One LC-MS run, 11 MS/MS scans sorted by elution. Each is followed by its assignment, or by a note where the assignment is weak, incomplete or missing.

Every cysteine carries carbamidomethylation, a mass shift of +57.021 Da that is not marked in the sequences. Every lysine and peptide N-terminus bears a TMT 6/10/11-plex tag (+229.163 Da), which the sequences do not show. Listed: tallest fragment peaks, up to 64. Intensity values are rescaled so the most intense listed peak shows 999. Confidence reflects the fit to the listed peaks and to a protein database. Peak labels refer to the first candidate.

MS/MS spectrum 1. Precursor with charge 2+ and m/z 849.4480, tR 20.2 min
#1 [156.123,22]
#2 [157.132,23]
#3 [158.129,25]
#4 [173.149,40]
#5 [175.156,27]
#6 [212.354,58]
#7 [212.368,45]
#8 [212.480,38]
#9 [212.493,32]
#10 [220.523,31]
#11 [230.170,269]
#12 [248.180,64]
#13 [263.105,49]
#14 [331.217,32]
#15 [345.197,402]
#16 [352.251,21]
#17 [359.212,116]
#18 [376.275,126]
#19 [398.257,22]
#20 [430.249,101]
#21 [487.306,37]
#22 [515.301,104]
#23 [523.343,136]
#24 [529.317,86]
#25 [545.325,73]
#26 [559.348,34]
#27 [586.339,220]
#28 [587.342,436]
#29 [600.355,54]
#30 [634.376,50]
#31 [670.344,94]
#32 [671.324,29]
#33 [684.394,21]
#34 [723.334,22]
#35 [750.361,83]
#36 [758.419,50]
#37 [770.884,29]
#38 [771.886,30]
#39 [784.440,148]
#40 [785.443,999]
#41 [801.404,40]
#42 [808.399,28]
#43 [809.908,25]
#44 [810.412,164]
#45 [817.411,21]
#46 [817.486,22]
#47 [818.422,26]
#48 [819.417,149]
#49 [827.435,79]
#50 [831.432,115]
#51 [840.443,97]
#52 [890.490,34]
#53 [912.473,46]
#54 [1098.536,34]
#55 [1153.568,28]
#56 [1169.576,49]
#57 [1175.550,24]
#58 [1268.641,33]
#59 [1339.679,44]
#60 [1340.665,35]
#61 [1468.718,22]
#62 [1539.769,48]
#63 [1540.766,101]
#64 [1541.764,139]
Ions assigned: [(376.275, "y1"), (523.343, "y2"), (890.490, "y5"), (1098.536, "y7"), (1169.576, "y8"), (1268.641, "y9"), (1339.679, "y10"), (670.344, "y10²⁺"), (359.212, "b1"), (430.249, "b2"), (529.317, "b3"), (600.355, "b4"), (808.399, "b6"), (1175.550, "b9"), (634.376, "y3-H2O"), (331.217, "a1"), (840.443, "prec-H2O²⁺"), (230.170, "whole tag")]
Call: EAVAGETHEFK with a sodium ion in place of a proton (+21.982 Da) (unlocalised)
Estimated probability: 90%
Not ruled out: nothing close
Protein: Rubrerythrin family protein (DQK91_17010, A0A6P1ZDZ5) | Protein's organism: Oceanidesulfovibrio marinus | Measured neutral mass: 1696.881 Da

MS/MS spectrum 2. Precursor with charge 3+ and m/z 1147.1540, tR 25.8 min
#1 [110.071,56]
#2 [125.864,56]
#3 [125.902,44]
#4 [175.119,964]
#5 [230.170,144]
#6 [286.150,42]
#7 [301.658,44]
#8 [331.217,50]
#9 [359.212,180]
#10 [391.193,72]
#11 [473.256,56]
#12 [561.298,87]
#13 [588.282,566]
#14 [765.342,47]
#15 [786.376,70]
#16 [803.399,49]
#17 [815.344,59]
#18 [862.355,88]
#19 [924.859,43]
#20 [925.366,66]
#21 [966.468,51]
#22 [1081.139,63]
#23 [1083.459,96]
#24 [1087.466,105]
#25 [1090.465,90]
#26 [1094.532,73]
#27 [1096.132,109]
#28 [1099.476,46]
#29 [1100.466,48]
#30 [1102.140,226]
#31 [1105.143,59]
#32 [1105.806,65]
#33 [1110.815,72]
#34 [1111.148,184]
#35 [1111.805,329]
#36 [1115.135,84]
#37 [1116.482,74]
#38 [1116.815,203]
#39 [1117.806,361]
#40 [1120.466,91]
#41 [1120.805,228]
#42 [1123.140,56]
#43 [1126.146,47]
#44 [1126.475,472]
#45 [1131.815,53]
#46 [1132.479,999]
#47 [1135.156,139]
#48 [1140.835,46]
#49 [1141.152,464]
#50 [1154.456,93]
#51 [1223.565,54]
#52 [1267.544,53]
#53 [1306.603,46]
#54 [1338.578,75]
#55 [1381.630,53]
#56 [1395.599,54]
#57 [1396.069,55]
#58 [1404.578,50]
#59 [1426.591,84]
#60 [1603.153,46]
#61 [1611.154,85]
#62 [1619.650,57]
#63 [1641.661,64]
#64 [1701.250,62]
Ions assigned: none
Call: no confident match
Measured neutral mass: 3438.440 Da

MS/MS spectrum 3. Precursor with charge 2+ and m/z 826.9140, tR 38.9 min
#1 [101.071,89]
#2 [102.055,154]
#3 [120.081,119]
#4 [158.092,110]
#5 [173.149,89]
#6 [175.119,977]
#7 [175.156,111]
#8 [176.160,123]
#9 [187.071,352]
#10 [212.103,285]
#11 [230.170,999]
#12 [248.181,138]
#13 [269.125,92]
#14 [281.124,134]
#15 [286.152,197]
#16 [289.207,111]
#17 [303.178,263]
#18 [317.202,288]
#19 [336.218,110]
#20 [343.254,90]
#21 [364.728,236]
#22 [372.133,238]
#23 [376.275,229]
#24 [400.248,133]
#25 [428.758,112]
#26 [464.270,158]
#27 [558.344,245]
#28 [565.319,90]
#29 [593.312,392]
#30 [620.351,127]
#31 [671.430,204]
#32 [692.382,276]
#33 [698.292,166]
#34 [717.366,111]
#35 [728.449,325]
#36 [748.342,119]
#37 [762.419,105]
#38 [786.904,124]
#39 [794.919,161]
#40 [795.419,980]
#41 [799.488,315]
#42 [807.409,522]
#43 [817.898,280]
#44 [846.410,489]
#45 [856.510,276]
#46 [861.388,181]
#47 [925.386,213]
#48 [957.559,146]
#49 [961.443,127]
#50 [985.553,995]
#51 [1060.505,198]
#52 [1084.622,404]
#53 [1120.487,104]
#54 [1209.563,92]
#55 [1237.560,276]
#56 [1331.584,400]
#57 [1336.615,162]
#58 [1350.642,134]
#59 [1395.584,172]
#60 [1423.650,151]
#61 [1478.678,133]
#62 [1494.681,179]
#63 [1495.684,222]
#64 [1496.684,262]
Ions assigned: [(175.119, "y1"), (303.178, "y2"), (620.351, "y5"), (717.366, "y6"), (846.410, "y7"), (961.443, "y8"), (1060.505, "y9"), (1336.615, "y11"), (317.202, "b1"), (464.270, "b2"), (593.312, "b3"), (692.382, "b4"), (807.409, "b5"), (1237.560, "b9"), (1350.642, "b10"), (158.092, "y1-NH3"), (286.152, "y2-NH3"), (289.207, "a1"), (565.319, "a3"), (1209.563, "a9"), (817.898, "prec-H2O²⁺"), (101.071, "imm Q"), (102.055, "imm E"), (120.081, "imm F"), (230.170, "whole tag")]
Call: SFEVDED(-h2o)GFLQR
Estimated probability: 85%
Not ruled out: SFEVDE(-h2o)DGFLQR (confidence 5%)
Too few site-determining ions to place the modification firmly.
Error: +5.4 ppm | Backbone bonds with an ion: 10 of 11 | Protein: Sulfite reductase (tusE, A0A6P1ZFL0) | Protein's organism: Oceanidesulfovibrio marinus | Measured neutral mass: 1651.813 Da

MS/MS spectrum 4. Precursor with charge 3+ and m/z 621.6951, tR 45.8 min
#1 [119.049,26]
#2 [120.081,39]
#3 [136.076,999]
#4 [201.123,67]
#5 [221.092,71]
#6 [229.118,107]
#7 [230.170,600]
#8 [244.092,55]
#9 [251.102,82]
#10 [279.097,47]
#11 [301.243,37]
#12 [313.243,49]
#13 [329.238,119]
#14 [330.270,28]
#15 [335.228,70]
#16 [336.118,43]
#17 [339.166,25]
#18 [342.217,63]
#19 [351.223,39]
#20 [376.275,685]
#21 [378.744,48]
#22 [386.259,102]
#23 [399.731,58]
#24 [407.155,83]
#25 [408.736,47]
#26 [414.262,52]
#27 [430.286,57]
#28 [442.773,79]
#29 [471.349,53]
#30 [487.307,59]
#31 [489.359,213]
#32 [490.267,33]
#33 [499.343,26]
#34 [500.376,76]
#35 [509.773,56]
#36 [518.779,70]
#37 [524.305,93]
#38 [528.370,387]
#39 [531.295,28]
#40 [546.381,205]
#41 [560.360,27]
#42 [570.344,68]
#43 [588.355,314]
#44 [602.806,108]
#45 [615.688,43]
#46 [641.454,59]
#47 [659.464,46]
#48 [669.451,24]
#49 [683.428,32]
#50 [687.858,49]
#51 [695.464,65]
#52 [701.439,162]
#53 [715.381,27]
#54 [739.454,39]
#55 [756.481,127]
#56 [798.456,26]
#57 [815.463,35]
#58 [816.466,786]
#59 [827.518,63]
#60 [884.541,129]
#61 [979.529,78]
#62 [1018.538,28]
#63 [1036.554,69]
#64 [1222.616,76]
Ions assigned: [(376.275, "y1"), (489.359, "y2"), (546.381, "y3"), (659.464, "y4"), (756.481, "y5"), (378.744, "y5²⁺"), (827.518, "y6"), (414.262, "y6²⁺"), (884.541, "y7"), (442.773, "y7²⁺"), (524.305, "y8²⁺"), (329.238, "b1"), (430.286, "b2"), (487.307, "b3"), (588.355, "b4"), (701.439, "b5"), (816.466, "b6"), (979.529, "b7"), (1036.554, "b8"), (471.349, "y2-H2O"), (528.370, "y3-H2O"), (641.454, "y4-H2O"), (739.454, "y5-NH3"), (570.344, "b4-H2O"), (683.428, "b5-H2O"), (798.456, "b6-H2O"), (1018.538, "b8-H2O"), (301.243, "a1"), (560.360, "a4"), (615.688, "prec-H2O³⁺"), (201.123, "LD-CO internal"), (221.092, "YG internal"), (229.118, "LD internal"), (251.102, "DY-CO internal"), (279.097, "DY internal"), (336.118, "DYG internal"), (339.166, "GAD(-h2o)L internal"), (407.155, "DYGA internal"), (136.076, "imm Y"), (230.170, "whole tag")]
Call: VTGTLDYGAD(-h2o)LGLK
Estimated probability: 85%
Not ruled out: nothing close
Error: +4.3 ppm | Backbone bonds with an ion: 13 of 13 | Measured neutral mass: 1862.063 Da

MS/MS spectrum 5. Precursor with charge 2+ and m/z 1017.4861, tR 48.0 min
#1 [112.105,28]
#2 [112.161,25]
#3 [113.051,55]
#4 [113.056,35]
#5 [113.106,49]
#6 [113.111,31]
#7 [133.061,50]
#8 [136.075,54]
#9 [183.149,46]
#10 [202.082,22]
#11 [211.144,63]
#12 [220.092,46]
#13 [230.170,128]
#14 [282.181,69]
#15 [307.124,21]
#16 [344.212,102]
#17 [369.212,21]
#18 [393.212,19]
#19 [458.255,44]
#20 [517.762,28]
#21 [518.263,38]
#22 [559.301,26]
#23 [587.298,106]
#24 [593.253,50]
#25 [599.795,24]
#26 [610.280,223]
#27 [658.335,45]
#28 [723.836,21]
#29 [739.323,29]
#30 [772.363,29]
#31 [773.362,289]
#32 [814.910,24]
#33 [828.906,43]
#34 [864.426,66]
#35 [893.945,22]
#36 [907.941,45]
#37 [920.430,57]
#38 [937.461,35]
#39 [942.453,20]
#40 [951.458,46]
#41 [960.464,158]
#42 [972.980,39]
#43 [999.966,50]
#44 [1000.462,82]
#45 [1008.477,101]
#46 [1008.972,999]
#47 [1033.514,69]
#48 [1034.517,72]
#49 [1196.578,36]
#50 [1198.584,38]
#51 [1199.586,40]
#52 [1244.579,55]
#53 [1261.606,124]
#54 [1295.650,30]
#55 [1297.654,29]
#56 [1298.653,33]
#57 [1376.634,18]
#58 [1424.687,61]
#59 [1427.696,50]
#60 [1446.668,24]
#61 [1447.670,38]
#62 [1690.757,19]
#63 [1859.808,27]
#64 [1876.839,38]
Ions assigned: [(133.061, "y1"), (220.092, "y2"), (307.124, "y3"), (739.323, "y7"), (1261.606, "y11"), (1376.634, "y12"), (1447.670, "y13"), (1690.757, "y15"), (344.212, "b1"), (458.255, "b2"), (587.298, "b3"), (658.335, "b4"), (773.362, "b5"), (920.430, "b6"), (1033.514, "b7"), (1196.578, "b8"), (1295.650, "b9"), (1446.668, "b10"), (202.082, "y2-H2O"), (1244.579, "y11-NH3"), (559.301, "a3"), (1008.477, "prec-H2O²⁺"), (1008.972, "prec-NH3²⁺"), (183.149, "PL-CO internal"), (211.144, "PL internal"), (282.181, "PLA internal"), (369.212, "PLAS internal"), (136.075, "imm Y"), (230.170, "whole tag"), (1034.517, "b7 isotope")]
Call: NNEADFIYVEPLASSN plus a sodium ion in place of a proton (+21.982 Da), site not determined
Estimated probability: 90%
Not ruled out: nothing close
Protein: Ferrous iron transport protein A (DQK91_19655, A0A6P1ZES1) | Protein's organism: Oceanidesulfovibrio marinus | Measured neutral mass: 2032.958 Da

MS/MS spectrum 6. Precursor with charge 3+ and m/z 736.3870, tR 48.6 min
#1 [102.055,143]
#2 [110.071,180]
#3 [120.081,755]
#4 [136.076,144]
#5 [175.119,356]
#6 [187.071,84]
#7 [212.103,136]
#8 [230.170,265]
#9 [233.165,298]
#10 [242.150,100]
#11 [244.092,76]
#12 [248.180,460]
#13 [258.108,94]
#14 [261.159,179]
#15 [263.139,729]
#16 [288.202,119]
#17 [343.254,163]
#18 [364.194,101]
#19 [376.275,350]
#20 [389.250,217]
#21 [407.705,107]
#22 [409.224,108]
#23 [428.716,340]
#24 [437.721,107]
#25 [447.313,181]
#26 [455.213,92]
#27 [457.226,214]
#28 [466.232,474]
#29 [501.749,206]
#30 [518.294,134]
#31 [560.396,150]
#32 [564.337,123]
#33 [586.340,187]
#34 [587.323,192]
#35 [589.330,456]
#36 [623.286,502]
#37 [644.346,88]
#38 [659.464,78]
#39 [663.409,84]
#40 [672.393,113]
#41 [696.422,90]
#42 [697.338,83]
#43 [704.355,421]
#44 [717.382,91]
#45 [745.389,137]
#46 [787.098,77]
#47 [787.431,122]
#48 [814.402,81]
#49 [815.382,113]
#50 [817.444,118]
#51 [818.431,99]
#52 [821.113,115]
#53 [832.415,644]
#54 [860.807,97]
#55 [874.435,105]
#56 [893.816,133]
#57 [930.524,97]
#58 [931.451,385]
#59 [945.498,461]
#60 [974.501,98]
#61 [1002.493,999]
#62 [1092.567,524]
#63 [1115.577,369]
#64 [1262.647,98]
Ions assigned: [(175.119, "y1"), (288.202, "y2"), (389.250, "y3"), (518.294, "y4"), (589.330, "y5"), (704.355, "y6"), (832.415, "y7"), (945.498, "y8"), (1092.567, "y9"), (343.254, "b1"), (587.323, "b3"), (644.346, "b4"), (745.389, "b5"), (874.435, "b6"), (931.451, "b7"), (1002.493, "b8"), (1115.577, "b9"), (1262.647, "b10"), (814.402, "y7-H2O"), (815.382, "y7-NH3"), (407.705, "y7-H2O²⁺"), (974.501, "a8"), (187.071, "EG internal"), (233.165, "IF-CO internal"), (242.150, "LQ internal"), (244.092, "QN(deam) internal"), (258.108, "EGA internal"), (261.159, "IF internal"), (102.055, "imm E"), (120.081, "imm F"), (230.170, "whole tag")]
Call: LEDGTEGAIFLQN(deam)AETIR
Estimated probability: 99%
Not ruled out: nothing close
Error: +3.2 ppm | Backbone bonds with an ion: 16 of 17 | Measured neutral mass: 2206.139 Da

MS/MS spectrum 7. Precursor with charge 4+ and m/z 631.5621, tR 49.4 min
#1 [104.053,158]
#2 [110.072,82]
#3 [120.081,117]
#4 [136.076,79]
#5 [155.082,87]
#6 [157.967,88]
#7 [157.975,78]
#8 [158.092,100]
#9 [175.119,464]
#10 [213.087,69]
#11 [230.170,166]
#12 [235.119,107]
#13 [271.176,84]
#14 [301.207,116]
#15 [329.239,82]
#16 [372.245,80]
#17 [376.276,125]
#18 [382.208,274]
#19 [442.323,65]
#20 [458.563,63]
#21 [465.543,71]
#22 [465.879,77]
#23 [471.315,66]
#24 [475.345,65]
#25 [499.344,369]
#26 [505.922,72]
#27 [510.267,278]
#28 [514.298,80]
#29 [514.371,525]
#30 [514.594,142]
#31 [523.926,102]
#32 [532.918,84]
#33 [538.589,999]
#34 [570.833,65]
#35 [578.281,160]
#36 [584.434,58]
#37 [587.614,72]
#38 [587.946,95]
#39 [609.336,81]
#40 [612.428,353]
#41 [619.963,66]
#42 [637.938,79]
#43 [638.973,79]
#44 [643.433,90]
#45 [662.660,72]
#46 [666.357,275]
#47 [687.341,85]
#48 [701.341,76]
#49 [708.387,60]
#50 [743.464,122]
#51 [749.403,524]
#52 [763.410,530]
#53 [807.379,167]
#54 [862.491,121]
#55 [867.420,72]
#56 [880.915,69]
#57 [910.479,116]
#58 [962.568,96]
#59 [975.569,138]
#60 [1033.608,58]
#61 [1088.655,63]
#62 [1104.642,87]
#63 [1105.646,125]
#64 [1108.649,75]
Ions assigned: [(175.119, "y1"), (510.267, "y4"), (609.336, "y5"), (666.357, "y6"), (763.410, "y7"), (382.208, "y7²⁺"), (910.479, "y8"), (465.543, "y12³⁺"), (637.938, "y16³⁺"), (329.239, "b1"), (442.323, "b2"), (499.344, "b3"), (612.428, "b4"), (743.464, "b5"), (807.379, "b12²⁺"), (880.915, "b13²⁺"), (158.092, "y1-NH3"), (584.434, "a4"), (155.082, "PG internal"), (235.119, "PH internal"), (104.053, "imm M"), (110.072, "imm H"), (120.081, "imm F"), (230.170, "whole tag"), (465.879, "y12³⁺ isotope")]
Call: VLGIMQEEPHPDFPGVSTFR and a calcium ion in place of two protons (+37.947 Da), position not fixed by the fragments
Estimated probability: 90%
Not ruled out: nothing close
Protein: Tripartite tricarboxylate transporter substrate binding protein (DQK91_02585, A0A6P1ZQS4) | Protein's organism: Oceanidesulfovibrio marinus | Measured neutral mass: 2522.219 Da

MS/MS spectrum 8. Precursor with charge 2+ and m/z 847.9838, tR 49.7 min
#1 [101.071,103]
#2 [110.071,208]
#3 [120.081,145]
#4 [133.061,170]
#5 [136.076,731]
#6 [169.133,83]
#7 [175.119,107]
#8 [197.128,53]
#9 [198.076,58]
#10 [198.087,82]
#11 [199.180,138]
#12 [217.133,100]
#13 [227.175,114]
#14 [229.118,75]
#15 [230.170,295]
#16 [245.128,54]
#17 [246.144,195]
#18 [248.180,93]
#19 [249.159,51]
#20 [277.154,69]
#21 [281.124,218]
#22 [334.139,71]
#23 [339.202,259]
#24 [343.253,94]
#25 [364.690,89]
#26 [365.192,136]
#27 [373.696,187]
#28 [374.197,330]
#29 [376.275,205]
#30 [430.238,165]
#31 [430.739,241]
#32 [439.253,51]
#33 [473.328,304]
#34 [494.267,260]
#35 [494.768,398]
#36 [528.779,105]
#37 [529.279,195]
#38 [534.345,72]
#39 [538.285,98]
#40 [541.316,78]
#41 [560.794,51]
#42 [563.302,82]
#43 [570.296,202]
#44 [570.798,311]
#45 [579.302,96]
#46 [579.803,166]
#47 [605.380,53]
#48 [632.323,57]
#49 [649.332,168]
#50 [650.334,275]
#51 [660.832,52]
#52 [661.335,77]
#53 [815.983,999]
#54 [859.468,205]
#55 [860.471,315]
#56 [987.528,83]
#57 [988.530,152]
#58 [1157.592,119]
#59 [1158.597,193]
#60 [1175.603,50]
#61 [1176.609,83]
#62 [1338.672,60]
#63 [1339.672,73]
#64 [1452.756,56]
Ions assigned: [(376.275, "y1"), (534.345, "y3"), (605.380, "y4"), (541.316, "b3-CH4SO"), (815.983, "prec-CH4SO²⁺"), (230.170, "whole tag")]
Call: M(ox)LDMGALLAGTK
Estimated probability: 25%
Not ruled out: MLDM(ox)GALLAGTK (confidence 20%)
Too few site-determining ions to place the modification firmly.
Measured neutral mass: 1693.953 Da

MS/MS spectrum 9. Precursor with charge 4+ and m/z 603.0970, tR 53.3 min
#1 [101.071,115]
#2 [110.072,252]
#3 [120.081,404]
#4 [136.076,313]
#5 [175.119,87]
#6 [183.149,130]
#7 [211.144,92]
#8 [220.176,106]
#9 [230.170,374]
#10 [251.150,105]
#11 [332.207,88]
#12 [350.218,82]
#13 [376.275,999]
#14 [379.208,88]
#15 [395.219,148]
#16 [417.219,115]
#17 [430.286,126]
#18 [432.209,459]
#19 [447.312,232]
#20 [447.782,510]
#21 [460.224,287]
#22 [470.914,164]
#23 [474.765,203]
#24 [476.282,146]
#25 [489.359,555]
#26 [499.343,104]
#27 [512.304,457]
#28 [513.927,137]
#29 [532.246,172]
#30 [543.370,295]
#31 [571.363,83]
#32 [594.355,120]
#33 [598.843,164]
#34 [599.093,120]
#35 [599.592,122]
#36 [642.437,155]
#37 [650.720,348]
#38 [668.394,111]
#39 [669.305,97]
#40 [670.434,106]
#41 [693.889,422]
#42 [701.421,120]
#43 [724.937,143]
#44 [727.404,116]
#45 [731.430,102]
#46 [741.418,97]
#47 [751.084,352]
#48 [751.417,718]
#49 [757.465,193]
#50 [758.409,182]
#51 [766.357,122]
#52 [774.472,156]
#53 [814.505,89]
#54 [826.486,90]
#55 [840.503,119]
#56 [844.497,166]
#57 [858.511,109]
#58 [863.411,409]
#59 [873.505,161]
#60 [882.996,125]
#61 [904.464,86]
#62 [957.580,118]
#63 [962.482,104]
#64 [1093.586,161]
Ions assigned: none
Call: no confident match
Measured neutral mass: 2408.359 Da

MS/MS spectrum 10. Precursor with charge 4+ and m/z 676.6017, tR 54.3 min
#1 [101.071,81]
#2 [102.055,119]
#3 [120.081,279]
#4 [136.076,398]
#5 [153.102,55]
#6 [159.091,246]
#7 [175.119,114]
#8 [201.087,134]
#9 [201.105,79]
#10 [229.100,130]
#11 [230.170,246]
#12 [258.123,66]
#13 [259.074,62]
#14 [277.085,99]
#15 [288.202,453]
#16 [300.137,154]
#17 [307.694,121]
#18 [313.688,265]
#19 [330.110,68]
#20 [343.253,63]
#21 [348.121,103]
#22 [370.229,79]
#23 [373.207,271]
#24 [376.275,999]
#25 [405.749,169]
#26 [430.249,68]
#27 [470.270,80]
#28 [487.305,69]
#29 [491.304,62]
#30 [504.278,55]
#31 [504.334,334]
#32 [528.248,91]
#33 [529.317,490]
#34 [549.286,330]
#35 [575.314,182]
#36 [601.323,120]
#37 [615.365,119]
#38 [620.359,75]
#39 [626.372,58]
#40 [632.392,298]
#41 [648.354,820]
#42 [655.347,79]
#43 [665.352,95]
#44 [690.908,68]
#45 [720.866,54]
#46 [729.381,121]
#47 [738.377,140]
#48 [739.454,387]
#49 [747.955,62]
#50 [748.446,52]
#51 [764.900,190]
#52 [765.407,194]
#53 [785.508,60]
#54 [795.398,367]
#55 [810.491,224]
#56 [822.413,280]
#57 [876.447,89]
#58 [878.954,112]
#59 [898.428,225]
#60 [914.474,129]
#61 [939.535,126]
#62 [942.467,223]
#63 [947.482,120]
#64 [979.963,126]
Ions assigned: [(376.275, "y1"), (504.334, "y2"), (632.392, "y3"), (601.323, "y8²⁺"), (665.352, "y9²⁺"), (729.381, "y10²⁺"), (764.900, "y11²⁺"), (822.413, "y12²⁺"), (878.954, "y13²⁺"), (914.474, "y14²⁺"), (549.286, "b3"), (648.354, "b4"), (876.447, "b6"), (947.482, "b7"), (487.305, "y2-NH3"), (615.365, "y3-NH3"), (720.866, "y10-NH3²⁺"), (620.359, "a4"), (201.105, "PM-CO internal"), (229.100, "PM internal"), (300.137, "PMA internal"), (528.248, "PMALD internal"), (101.071, "imm Q"), (120.081, "imm F"), (136.076, "imm Y"), (230.170, "whole tag"), (765.407, "y11²⁺ isotope")]
Call: DGFVPMALDAQQAAEYIQQK plus a sodium ion in place of a proton (+21.982 Da), site not determined
Estimated probability: 90%
Not ruled out: nothing close
Protein: Tripartite tricarboxylate transporter substrate binding protein (DQK91_02530, A0A6P1ZLY3) | Protein's organism: Oceanidesulfovibrio marinus | Measured neutral mass: 2702.378 Da

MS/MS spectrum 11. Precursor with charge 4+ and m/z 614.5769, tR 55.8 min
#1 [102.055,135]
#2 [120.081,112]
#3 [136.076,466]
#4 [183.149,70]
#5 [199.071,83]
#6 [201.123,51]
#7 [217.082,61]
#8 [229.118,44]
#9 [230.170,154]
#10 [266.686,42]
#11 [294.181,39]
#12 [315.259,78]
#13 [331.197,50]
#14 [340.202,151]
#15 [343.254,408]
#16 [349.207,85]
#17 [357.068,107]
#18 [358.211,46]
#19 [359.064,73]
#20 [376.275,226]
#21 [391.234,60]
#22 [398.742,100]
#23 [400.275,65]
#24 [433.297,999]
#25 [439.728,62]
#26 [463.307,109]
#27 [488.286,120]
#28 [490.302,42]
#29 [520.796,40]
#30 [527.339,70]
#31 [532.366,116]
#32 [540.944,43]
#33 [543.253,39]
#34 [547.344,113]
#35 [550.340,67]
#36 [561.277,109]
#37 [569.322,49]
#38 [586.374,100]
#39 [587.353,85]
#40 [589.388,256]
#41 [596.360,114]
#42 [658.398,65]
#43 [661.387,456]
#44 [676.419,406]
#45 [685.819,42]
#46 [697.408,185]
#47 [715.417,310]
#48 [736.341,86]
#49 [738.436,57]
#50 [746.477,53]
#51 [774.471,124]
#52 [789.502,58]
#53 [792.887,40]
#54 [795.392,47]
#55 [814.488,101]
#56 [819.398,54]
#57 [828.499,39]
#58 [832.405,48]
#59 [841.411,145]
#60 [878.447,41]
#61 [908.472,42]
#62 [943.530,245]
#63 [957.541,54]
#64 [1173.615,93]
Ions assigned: [(376.275, "y1"), (463.307, "y2"), (550.340, "y3"), (543.253, "y8²⁺"), (685.819, "y11²⁺"), (736.341, "y12²⁺"), (792.887, "y13²⁺"), (841.411, "y14²⁺"), (343.254, "b1"), (400.275, "b2"), (547.344, "b3"), (661.387, "b4"), (774.471, "b5"), (832.405, "y14-H2O²⁺"), (315.259, "a1"), (746.477, "a5"), (102.055, "imm E"), (120.081, "imm F"), (230.170, "whole tag")]
Call: IGFNIPLTGDIPDVGESSK + a calcium ion in place of two protons (+37.947 Da) (site open)
Estimated probability: 90%
Not ruled out: nothing close
Protein: ABC transporter substrate-binding protein (DQK91_13695, A0A6P1ZF97) | Protein's organism: Oceanidesulfovibrio marinus | Measured neutral mass: 2454.278 Da

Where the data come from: The sample was taken from Oceanidesulfovibrio marinus. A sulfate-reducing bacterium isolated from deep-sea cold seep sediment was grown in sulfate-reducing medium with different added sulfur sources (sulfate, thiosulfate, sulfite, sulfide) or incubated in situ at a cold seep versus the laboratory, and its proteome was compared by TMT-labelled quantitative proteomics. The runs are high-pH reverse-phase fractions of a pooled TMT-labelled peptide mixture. The proteins had been digested by trypsin. Acquired on Q Exactive Plus with HCD.